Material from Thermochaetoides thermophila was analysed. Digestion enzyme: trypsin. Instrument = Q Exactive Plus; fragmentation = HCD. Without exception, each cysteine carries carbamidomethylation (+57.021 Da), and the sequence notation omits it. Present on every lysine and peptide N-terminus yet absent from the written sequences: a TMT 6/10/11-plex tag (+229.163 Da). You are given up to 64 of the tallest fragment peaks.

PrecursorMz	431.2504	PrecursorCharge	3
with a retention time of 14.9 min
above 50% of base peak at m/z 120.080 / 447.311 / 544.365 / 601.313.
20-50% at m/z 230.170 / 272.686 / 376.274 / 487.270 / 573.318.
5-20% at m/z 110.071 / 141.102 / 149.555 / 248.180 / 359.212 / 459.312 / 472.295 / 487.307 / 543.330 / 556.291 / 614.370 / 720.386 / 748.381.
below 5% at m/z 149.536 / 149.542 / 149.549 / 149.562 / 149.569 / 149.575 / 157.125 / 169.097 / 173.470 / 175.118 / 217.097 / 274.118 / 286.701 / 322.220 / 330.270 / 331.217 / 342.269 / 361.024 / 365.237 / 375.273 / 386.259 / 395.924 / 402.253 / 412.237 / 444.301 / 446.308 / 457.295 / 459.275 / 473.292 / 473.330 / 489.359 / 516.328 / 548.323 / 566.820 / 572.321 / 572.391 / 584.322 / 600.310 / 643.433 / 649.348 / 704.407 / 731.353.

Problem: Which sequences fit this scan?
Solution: EAGNFPAK (firm, 98%)

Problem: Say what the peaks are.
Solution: immonium F at 120.080; internal PA-CO at 141.102; internal PA at 169.097; cleaved tag at 230.170; y3²⁺ at 272.686; a1 at 331.217; b1 at 359.212; y1 at 376.274; a2 at 402.253; b2-H2O at 412.237; y2 at 447.311; a3 at 459.275; b3 at 487.270; y3 at 544.365; a4 at 573.318; b4 at 601.313; a5 at 720.386; b5-NH3 at 731.353; b5 at 748.381

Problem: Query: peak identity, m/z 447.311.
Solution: At m/z 447.311 the ion is y2, which denotes the last 2 residues (AK), charge 1+.

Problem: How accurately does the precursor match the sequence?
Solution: The calculated m/z is 431.2519, so the error is -3.4 ppm.

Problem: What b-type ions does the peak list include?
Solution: b1, b3, b4 and b5.